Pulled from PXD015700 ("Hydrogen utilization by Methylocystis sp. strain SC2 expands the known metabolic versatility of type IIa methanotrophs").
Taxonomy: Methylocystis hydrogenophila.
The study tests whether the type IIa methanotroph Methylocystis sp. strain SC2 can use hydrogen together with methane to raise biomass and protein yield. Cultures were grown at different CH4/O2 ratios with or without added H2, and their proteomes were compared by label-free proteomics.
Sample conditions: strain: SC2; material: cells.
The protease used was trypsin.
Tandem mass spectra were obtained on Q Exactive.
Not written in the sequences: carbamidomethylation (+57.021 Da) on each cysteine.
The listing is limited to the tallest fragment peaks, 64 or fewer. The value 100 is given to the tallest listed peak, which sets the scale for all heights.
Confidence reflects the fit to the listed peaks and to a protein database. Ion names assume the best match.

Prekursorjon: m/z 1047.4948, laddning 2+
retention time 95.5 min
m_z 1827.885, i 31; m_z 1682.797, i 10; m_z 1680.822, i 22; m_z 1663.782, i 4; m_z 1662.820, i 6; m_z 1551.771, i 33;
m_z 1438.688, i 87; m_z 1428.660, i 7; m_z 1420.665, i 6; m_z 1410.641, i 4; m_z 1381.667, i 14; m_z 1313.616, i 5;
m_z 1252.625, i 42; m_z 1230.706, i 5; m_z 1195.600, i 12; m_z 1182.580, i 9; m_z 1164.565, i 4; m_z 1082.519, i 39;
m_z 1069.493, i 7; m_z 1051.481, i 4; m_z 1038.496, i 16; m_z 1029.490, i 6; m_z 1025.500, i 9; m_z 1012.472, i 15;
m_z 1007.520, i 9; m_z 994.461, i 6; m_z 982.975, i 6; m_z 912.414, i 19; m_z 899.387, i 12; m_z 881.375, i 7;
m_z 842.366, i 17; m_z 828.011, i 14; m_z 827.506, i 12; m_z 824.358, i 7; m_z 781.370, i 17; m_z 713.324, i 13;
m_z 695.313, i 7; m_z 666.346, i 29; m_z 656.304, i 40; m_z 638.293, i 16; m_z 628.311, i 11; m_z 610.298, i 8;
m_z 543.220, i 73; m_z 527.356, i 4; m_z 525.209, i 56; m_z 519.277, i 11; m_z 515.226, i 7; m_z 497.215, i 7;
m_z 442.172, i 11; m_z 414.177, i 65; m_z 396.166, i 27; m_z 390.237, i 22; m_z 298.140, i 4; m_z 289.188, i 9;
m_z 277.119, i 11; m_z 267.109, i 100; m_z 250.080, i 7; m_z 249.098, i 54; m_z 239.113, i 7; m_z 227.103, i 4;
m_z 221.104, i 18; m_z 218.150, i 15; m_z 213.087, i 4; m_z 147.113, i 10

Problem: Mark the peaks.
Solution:
m/z 147.113: y1
m/z 218.150: y2
m/z 289.188: y3
m/z 390.237: y4
m/z 519.277: y5
m/z 666.346: y6
m/z 781.370: y7
m/z 912.414: y8
m/z 1025.500: y9
m/z 1082.519: y10
m/z 1195.600: y11
m/z 1252.625: y12
m/z 1381.667: y13
m/z 1438.688: y14
m/z 1551.771: y15
m/z 1680.822: y16
m/z 1827.885: y17
m/z 982.975: y18²⁺
m/z 267.109: b2
m/z 414.177: b3
m/z 543.220: b4
m/z 656.304: b5
m/z 713.324: b6
m/z 842.366: b7
m/z 899.387: b8
m/z 1012.472: b9
m/z 1069.493: b10
m/z 1182.580: b11
m/z 1313.616: b12
m/z 1420.665: y14-H2O
m/z 1663.782: y16-NH3
m/z 249.098: b2-H2O
m/z 396.166: b3-H2O
m/z 525.209: b4-H2O
m/z 638.293: b5-H2O
m/z 695.313: b6-H2O
m/z 824.358: b7-H2O
m/z 881.375: b8-H2O
m/z 994.461: b9-H2O
m/z 1051.481: b10-H2O
m/z 1164.565: b11-H2O
m/z 1410.641: b13-H2O
m/z 239.113: a2
m/z 515.226: a4
m/z 628.311: a5
m/z 1038.496: prec-H2O²⁺
m/z 277.119: internal FE

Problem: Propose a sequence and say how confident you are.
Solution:
* EHFEIGEGLGLMDFETAAK (high, 99%)

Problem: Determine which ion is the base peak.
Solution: m/z 267.109 is identified as b2, representing the first 2 residues (EH), charge 1+.

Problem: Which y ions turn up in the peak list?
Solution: y1, y2, y3, y4, y5, y6, y7, y8, y9, y10, y11, y12, y13, y14, y15, y16, y17 and y18.

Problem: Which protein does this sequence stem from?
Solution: Serine--tRNA ligase (serS, A0A3G8M637, Methylocystis rosea), residues 140 to 158.

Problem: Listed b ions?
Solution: b2, b3, b4, b5, b6, b7, b8, b9, b10, b11 and b12.